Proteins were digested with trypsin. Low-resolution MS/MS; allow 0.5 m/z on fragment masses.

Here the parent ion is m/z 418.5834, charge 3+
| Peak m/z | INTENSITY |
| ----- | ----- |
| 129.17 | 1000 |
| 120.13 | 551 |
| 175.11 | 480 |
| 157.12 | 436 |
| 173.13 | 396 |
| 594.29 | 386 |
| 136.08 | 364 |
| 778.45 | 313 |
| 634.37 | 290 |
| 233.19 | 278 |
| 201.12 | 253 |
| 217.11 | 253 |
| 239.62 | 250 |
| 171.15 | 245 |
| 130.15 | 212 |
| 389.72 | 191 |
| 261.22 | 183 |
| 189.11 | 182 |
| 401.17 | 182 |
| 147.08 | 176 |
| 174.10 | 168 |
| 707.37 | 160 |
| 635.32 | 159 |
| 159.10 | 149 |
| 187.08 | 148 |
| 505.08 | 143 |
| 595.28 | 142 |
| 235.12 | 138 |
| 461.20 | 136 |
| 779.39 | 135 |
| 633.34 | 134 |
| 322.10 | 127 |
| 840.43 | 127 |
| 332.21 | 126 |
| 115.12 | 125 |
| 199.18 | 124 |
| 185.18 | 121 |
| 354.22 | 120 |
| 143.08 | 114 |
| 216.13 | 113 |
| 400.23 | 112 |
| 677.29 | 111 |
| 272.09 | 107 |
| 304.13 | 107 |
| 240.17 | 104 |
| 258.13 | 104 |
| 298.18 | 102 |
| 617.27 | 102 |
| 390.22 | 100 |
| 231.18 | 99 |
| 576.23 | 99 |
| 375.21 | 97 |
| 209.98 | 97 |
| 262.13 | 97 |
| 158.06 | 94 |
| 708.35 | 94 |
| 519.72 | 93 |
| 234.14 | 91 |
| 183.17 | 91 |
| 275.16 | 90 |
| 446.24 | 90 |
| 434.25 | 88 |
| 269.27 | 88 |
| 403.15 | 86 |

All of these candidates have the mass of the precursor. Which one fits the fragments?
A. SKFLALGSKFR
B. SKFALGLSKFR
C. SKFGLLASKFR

SKFLALGSKFR (A).

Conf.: confident
Ions assigned: [(120.13, "Imm-F"), (157.12, "y1-H2O"), (175.11, "y1"), (216.13, "b2"), (304.13, "y2-H2O"), (322.10, "y2"), (354.22, "y6++"), (389.72, "y7++ or y10+++"), (446.24, "y8++"), (519.72, "y9++"), (594.29, "y5"), (595.28, "y5 isotope"), (707.37, "y6"), (708.35, "y6 isotope"), (778.45, "y7"), (779.39, "y7 isotope")]